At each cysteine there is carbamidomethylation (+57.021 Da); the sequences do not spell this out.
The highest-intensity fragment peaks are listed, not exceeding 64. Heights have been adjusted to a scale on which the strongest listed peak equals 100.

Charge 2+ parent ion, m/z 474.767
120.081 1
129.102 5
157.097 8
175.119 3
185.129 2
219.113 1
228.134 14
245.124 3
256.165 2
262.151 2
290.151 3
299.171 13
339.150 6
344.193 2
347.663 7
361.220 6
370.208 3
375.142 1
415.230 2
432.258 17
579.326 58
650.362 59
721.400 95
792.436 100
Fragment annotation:
y8: 792.436
y7: 721.400
y6: 650.362
y5: 579.326
y4: 432.258
b2: 228.134
b3: 299.171
b1: 157.097
y3: 361.220
a1: 129.102
b4: 370.208
y2-NH3: 245.124
int AAF: 290.151
y1: 175.119
y4-NH3: 415.230
y2: 262.151
y3-NH3: 344.193
immonium F: 120.081
int AF: 219.113
Proposed peptide: (+43.01)-LAAAFAVSR
Estimated probability: 0.85
Lower-ranked matches: anything else (confidence 0.15)
Mods: carbamylation on the N-terminus
Molecular formula: C42H69N13O12
Backbone bonds with an ion: 8 of 8
Protein match: Trifunctional enzyme subunit beta, mitochondrial (HADHB, P55084)
Position in protein: 230-238
Species: Homo sapiens
Neutral mass: 947.519 Da

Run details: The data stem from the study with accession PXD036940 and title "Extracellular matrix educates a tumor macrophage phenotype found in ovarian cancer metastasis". The analysed material came from Homo sapiens. Sample conditions: clinical group: ovarian cancer metastasis; extract: ECM enrichment, urea solubilization, trypsin digest. Digestion was done with trypsin. Mass spectrometer used: Q Exactive.